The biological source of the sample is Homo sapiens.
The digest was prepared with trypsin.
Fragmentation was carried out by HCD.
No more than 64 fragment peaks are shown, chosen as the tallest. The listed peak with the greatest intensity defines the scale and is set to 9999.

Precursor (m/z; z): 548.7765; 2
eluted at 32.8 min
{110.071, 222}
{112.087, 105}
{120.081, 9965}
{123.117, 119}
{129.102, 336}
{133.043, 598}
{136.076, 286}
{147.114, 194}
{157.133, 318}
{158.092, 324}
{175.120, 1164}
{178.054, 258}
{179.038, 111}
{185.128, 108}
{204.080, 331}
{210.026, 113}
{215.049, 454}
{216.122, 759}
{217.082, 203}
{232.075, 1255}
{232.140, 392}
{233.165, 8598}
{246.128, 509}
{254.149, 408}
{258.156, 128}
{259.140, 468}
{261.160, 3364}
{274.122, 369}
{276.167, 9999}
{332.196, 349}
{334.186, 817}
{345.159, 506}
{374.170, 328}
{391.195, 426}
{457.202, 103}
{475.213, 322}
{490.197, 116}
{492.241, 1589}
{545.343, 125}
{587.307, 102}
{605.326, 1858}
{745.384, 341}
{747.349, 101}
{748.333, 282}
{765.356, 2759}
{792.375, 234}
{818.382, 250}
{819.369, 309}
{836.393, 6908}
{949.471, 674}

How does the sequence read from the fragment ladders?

At charge 2+, a precursor m/z of 548.7765 gives a neutral mass of 1095.538 Da.

Take water plus a proton (19.018) as the start and read the y series from the C-terminus:
y1 175.120: +156.102 = R
y2 276.167: +101.047 = T
y3 391.195: +115.028 = D
y4 492.241: +101.046 = T
y5 605.326: +113.085 = L/I
y6 765.356: +160.030 = C(+57.02)
y7 836.393: +71.037 = A
y8 949.471: +113.078 = L/I
Spacing between the final y ion and MH+: 147.07 = F

b series | from N-terminus | start H+ (1.007):
b2 261.160: +260.153 = possibly F + L/I (order not shown)
b3 332.196: +71.036 = A

Peptide: FLAC[Carbamidomethyl]LTDTR | calculated mass: 1095.538 Da. Telling L from I takes more than these masses.

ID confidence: 99%
Ions assigned: 112.087 imm R-NH3 | 120.081 imm F | 133.043 imm C(cam) | 157.133 int(LA-CO) | 158.092 y1-NH3 | 175.120 y1 | 185.128 int(LA) | 204.080 int(AC[Carbamidomethyl]-CO) | 217.082 int(TD) | 232.075 int(AC[Carbamidomethyl]) | 233.165 a2 | 246.128 int(C[Carbamidomethyl]L-CO) | 258.156 y2-H2O | 259.140 y2-NH3 | 261.160 b2 | 274.122 int(C[Carbamidomethyl]L) | 276.167 y2 | 332.196 b3 | 345.159 int(LAC[Carbamidomethyl]) | 374.170 y3-NH3 | 391.195 y3 | 475.213 y4-NH3 | 490.197 int(C[Carbamidomethyl]LTD) | 492.241 y4 | 587.307 b5-H2O | 605.326 y5 | 747.349 y6-H2O | 748.333 y6-NH3 | 765.356 y6 | 818.382 y7-H2O | 819.369 y7-NH3 | 836.393 y7 | 949.471 y8